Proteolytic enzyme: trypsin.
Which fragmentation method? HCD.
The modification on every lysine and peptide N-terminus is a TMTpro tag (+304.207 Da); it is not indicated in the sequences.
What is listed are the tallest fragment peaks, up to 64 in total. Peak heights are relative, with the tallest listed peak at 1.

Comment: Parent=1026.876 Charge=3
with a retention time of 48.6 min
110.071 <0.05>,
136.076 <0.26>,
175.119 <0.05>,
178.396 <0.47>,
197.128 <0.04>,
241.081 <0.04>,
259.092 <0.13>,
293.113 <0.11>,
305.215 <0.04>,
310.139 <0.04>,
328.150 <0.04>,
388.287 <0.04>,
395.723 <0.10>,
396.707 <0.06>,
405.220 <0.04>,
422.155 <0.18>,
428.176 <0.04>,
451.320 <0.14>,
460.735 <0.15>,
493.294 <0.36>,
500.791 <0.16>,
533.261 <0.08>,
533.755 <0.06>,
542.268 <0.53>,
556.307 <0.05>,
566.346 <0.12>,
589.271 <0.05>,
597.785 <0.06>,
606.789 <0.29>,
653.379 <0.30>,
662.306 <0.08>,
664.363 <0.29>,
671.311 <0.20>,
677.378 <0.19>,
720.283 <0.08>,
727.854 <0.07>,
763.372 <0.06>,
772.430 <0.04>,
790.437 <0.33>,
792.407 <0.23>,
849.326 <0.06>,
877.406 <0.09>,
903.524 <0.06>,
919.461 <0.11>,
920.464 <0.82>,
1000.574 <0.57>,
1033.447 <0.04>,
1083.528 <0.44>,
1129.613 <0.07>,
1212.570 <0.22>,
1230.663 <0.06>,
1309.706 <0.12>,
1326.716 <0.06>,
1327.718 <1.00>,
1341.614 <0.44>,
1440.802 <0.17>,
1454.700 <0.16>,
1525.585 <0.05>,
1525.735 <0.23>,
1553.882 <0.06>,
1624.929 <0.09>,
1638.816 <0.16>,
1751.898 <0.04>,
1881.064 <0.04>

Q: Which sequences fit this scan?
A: STPSDQYEEIAIIPTEPLHSDK
Match probability: 99%

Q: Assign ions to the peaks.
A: 451.320 = y1 +K; 566.346 = y2 +D; 653.379 = y3 +S; 790.437 = y4 +H; 395.723 = y4^2; 903.524 = y5 +L; 1000.574 = y6 +P; 500.791 = y6^2; 1129.613 = y7 +E; 1230.663 = y8 +T; 1327.718 = y9 +P; 664.363 = y9^2; 1440.802 = y10 +I; 1553.882 = y11 +I; 1624.929 = y12 +A; 493.294 = b2 +ST; 677.378 = b4 +PS; 792.407 = b5 +D; 920.464 = b6 +Q; 1083.528 = b7 +Y; 1212.570 = b8 +E; 1341.614 = b9 +E; 1454.700 = b10 +I; 1525.735 = b11 +A; 1638.816 = b12 +I; 1751.898 = b13 +I; 772.430 = y4-H2O; 556.307 = y7-H2O^2; 1309.706 = y9-H2O; 241.081 = internal EE-H2O; 259.092 = internal EE; 293.113 = internal YE; 310.139 = internal PTE-H2O; 328.150 = internal PTE; 422.155 = internal YEE; 428.176 = internal PSDQ; 720.283 = internal PSDQYE; 110.071 = immonium H; 136.076 = immonium Y; 305.215 = tag ion